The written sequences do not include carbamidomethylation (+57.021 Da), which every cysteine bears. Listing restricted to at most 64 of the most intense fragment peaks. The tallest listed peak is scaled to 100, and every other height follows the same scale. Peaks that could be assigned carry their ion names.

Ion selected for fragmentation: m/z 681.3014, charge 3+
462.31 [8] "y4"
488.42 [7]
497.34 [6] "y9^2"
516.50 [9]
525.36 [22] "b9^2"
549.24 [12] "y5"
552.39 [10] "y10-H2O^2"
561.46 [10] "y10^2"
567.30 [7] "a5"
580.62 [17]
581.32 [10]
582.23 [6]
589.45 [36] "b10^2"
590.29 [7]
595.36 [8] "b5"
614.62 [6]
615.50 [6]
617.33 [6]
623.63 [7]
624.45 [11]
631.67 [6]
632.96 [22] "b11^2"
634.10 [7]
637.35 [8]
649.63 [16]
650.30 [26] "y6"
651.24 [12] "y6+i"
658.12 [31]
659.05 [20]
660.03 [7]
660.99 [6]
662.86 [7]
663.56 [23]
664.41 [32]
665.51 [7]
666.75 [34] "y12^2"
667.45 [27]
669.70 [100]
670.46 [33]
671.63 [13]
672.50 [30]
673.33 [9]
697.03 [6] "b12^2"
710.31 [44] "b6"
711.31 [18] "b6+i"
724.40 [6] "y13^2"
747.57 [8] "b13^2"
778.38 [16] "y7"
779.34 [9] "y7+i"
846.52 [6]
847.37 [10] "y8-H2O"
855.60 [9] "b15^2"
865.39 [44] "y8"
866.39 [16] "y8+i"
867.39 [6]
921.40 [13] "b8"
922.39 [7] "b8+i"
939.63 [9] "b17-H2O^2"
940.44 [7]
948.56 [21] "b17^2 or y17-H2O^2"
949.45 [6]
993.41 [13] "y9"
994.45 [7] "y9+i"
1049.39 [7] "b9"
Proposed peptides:
1. KYDSTDPNQQSQTSEGEK [0.99]
Modified residues: none
Calculated monoisotopic mass: 2040.8872 Da
Precursor error: -2.4 ppm
Neutral mass: 2040.882 Da
Residues whose order the peaks leave open: K1-T5, P7-N8, G16-K18

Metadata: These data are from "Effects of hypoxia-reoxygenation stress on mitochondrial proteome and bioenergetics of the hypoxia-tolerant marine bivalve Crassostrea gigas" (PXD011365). Organism of origin: Magallana gigas. Sample details: material: gill mitochondria; extract: phosphoprotein-enriched mitochondrial proteins. The digestion used trypsin. Fragment m/z values are accurate only to about 0.5.